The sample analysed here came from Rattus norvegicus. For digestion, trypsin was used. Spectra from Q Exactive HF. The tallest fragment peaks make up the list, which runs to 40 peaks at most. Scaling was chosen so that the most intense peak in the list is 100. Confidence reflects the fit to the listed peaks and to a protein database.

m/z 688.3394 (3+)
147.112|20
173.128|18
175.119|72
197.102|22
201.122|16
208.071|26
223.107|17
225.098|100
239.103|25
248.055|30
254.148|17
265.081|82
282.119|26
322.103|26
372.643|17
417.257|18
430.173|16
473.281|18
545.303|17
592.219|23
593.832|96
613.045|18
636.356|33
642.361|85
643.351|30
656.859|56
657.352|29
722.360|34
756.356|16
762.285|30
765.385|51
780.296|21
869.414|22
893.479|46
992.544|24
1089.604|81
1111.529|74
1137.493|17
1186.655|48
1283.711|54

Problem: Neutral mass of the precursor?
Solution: From (m/z − 1.00728) × 3 we get 2061.996 Da.

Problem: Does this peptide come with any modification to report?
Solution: Yes. Modification(s): oxidation on M5.

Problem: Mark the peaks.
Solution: 175.119 [y(1) +R] | 473.281 [y(4) +LQG] | 765.385 [y(6) +EY] | 893.479 [y(7) +K] | 992.544 [y(8) +V] | 1089.604 [y(9) +P] | 545.303 [y(9)++] | 1186.655 [y(10) +P] | 593.832 [y(10)++] | 1283.711 [y(11) +P] | 642.361 [y(11)++] | 225.098 [b(2) +SH] | 282.119 [b(3) +G] | 592.219 [b(5) +YM(ox)] | 780.296 [b(7) +ST] | 762.285 [b(7)-H2O] | 430.173 [b(8)-H2O++] | 197.102 [a(2)]

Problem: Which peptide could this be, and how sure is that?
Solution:
  SHGYM(ox)STPPPVKEYLQGR - 99%